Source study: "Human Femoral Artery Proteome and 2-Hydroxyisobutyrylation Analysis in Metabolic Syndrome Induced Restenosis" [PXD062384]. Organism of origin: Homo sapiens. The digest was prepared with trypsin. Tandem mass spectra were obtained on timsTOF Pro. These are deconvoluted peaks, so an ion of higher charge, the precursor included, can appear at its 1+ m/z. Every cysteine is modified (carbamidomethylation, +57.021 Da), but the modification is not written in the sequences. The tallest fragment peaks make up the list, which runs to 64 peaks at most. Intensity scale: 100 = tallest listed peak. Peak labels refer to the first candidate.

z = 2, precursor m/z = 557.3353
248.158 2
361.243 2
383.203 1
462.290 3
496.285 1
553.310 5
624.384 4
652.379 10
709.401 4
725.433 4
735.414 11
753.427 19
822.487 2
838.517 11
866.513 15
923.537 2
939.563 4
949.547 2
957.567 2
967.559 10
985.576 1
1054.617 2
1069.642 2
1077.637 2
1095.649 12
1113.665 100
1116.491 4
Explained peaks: 1113.665: p | 753.427: b7 | 866.513: b8 | 735.414: b7-H2O | 838.517: a8 | 652.379: b6 | 967.559: b9 | 553.310: b5 | 624.384: a6 | 939.563: y9-H2O | 725.433: a7 | 462.290: y4 | 949.547: b9-H2O | 248.158: y2 | 361.243: y3 | 957.567: y9 | 383.203: b3 | 496.285: b4
Call: RPELGVTLTK
ID confidence: high, 99%
Chemical formula: C49H88N14O15 | Calculated mass: 1112.6554 Da | Error: +0.6 ppm | Share of listed intensity explained: 87% | Protein: Glycogenin-1 (GYG1, P46976) | Position in protein: 77-86 | Measured neutral mass: 1112.656 Da